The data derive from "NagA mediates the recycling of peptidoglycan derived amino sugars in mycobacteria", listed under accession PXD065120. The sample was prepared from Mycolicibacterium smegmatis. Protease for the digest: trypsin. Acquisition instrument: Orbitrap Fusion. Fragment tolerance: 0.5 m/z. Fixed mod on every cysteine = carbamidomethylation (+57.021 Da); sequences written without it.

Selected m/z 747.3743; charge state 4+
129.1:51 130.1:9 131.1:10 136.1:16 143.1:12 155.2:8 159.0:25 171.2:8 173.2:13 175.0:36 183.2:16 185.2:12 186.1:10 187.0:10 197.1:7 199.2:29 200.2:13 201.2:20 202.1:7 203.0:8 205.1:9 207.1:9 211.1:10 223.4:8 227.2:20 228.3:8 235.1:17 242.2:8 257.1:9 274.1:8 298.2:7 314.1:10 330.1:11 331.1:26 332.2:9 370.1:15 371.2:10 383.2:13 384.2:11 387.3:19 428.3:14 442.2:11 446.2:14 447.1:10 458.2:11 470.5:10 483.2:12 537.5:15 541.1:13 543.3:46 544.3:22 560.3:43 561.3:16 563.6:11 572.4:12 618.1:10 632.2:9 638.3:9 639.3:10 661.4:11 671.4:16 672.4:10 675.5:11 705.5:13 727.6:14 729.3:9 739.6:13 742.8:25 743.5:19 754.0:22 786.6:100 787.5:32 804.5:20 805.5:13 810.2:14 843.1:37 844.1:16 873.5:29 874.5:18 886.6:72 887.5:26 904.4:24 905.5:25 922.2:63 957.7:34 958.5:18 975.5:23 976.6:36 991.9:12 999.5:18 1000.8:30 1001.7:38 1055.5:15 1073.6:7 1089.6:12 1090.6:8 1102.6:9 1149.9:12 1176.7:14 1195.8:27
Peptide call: KLSVSGVSDLSAASLSYSDLTTGWDDRR
Match probability: 0.99
Chemical formula: C127H204N36O47; Theoretical neutral mass: 2985.4680 Da; Intensity explained: 42%; Bonds covered: 16 of 27; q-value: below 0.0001; Precursor neutral mass: 2985.468 Da
Peak labels:
imm Y 136.1
imm W 159.0
y1 175.0
b2 242.2
y2 331.1
b4 or y3-H2O 428.3
y3 446.2
b11²⁺ 537.5
y4-H2O 543.3
y4-H2O M+1 544.3
y9²⁺ 560.3
b6 572.4
b7 671.4
y13²⁺ 786.6
y6 804.5
y6 M+1 805.5
y14²⁺ 843.1
b9 873.5
b9 M+1 874.5
y15²⁺ 886.6
y7 905.5
y16²⁺ 922.2
y17²⁺ 957.7
y18²⁺ 1000.8
b11-H2O 1055.5
b11 1073.6
y9-NH3 1102.6